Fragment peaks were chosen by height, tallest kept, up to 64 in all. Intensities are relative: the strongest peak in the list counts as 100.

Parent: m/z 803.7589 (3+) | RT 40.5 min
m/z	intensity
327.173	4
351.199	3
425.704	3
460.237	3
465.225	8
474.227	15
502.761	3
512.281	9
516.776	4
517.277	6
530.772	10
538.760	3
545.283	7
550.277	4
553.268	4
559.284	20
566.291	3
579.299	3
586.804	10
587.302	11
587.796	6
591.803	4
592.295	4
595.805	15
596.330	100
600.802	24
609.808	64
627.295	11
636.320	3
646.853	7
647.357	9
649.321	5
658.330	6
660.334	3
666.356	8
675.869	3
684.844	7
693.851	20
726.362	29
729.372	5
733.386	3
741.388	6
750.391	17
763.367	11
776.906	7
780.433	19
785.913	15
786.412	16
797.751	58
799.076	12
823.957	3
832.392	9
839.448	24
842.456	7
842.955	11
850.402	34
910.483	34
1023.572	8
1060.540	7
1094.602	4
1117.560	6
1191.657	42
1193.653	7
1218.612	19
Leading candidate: LRGGYSESPLGTPALALVDTYTK, probability 0.99
Elemental formula: C108H173N27O35; Calculated monoisotopic mass: 2408.2587 Da; Explained intensity: 84%; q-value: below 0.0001; Stretches of unproven order: L1-E7, D19-K23
Fragment assignments: {"b8^2": 425.704, "b9-H2O^2": 465.225, "b9^2": 474.227, "b10^2": 530.772, "b11-H2O^2": 550.277, "b11^2": 559.284, "y11^2": 596.330, "b12-H2O^2": 600.802, "b12^2": 609.808, "y5": 627.295, "y12^2": 646.853, "y12^2 13C": 647.357, "b13-H2O^2": 649.321, "b13^2": 658.330, "y13-H2O^2": 666.356, "b14-H2O^2": 684.844, "b14^2": 693.851, "y6": 726.362, "b15-H2O^2": 741.388, "b15^2": 750.391, "b7": 763.367, "b16-H2O^2": 776.906, "y15^2": 780.433, "b16^2": 785.913, "b16^2 13C": 786.412, "prec-H2O^3": 797.751, "y16^2": 823.957, "b8-H2O": 832.392, "y7": 839.448, "b17^2": 842.456, "b17^2 13C": 842.955, "b8": 850.402, "y8": 910.483, "y9": 1023.572, "b10": 1060.540, "y10": 1094.602, "b11": 1117.560, "y11": 1191.657, "b12": 1218.612}

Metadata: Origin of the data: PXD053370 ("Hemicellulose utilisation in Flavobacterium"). Sample: Flavobacterium sp. F52. The proteins were cleaved with trypsin. Note that the instrument was Orbitrap Fusion.